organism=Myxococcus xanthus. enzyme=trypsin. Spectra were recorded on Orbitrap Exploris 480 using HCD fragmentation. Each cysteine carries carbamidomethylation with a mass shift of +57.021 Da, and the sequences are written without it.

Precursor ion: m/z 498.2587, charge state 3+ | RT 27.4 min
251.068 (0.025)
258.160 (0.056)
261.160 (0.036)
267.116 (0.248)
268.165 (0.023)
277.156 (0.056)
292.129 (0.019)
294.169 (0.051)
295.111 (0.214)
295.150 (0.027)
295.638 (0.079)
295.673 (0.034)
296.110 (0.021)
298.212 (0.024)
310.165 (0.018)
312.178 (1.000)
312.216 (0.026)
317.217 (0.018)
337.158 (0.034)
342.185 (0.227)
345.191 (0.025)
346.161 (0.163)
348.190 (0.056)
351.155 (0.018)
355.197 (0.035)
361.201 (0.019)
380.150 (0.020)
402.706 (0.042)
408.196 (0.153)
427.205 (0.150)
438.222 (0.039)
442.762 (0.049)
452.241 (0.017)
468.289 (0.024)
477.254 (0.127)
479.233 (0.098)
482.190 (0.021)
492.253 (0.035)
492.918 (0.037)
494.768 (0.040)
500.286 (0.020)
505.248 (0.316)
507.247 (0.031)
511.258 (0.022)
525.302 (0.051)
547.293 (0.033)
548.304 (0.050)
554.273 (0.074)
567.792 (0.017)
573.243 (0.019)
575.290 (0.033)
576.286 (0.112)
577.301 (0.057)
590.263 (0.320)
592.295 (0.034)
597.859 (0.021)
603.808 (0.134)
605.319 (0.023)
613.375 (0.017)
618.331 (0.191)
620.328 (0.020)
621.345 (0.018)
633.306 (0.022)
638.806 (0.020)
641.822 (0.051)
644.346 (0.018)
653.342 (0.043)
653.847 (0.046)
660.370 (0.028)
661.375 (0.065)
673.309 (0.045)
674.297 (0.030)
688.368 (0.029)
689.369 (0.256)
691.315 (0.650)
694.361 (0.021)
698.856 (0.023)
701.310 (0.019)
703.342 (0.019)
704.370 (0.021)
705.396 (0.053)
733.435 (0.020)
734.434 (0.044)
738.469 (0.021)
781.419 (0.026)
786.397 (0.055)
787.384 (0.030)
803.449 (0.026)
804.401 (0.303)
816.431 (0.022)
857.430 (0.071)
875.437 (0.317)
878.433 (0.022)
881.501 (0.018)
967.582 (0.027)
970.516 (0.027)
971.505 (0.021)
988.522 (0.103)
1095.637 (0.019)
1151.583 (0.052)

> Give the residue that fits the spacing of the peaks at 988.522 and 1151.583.
Measured gap 163.061 versus residue mass 163.063: a match to tyrosine (Y).

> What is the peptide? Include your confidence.
PIMYIALTYDHR [firm]

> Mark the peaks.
{"267.116": "int(MY-CO)", "277.156": "int(YI)", "294.169": "y2-H2O", "295.111": "int(MY)", "295.150": "y2-NH3", "295.638": "y4^2", "298.212": "int(IAL)", "312.178": "y2", "337.158": "y5-H2O^2", "342.185": "b3", "346.161": "y5^2", "348.190": "int(YIA)", "402.706": "y6^2", "408.196": "int(IMY)", "427.205": "y3", "438.222": "y7^2", "477.254": "a4", "479.233": "int(MYIA)", "492.253": "precursor-H2O^3", "494.768": "y8^2", "505.248": "b4", "573.243": "y4-NH3", "590.263": "y4", "618.331": "b5", "633.306": "y10-NH3^2", "641.822": "y10^2", "661.375": "a6", "673.309": "y5-H2O", "689.369": "b6", "691.315": "y5", "786.397": "y6-H2O", "804.401": "y6", "857.430": "y7-H2O", "875.437": "y7", "970.516": "y8-H2O", "988.522": "y8", "1151.583": "y9"}

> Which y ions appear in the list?
y2, y3, y4, y5, y6, y7, y8, y9 and y10.